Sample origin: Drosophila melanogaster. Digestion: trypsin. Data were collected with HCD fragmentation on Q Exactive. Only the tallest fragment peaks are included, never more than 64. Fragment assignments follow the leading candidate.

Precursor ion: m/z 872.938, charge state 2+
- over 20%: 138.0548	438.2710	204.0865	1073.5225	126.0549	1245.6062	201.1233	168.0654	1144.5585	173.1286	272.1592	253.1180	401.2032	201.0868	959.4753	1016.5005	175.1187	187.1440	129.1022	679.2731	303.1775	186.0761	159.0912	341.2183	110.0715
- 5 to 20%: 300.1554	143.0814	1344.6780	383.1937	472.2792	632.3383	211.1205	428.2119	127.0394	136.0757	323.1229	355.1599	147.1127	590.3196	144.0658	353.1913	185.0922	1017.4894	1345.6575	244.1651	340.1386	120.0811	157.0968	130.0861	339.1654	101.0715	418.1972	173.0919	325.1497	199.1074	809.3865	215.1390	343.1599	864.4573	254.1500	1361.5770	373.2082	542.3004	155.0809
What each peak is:
  1073.52 y10
  1245.61 y12
  201.12 b2
  1144.56 y11
  173.13 a2
  272.16 b3
  401.20 b4
  959.48 y8
  1016.50 y9
  175.12 y1
  303.18 y2
  300.16 int. AEV
  1344.68 y13
  383.19 b4-H2O
  632.34 y5
  244.17 a3
  101.07 immonium Q
  254.15 b3-H2O
  373.21 a4
Best hit: SIAEVTAGGPTESLEQR
Probability: 99%
PTMs: none
Monoisotopic mass: 1743.8639 Da
Bond coverage: 11 of 16
Protein: FI23980p1 (Gpkow, Q9VES0)
Location: 95-111
Measured neutral mass: 1743.861 Da
Residues the ladder does not order: S1-I2, P10-E12, S13-E15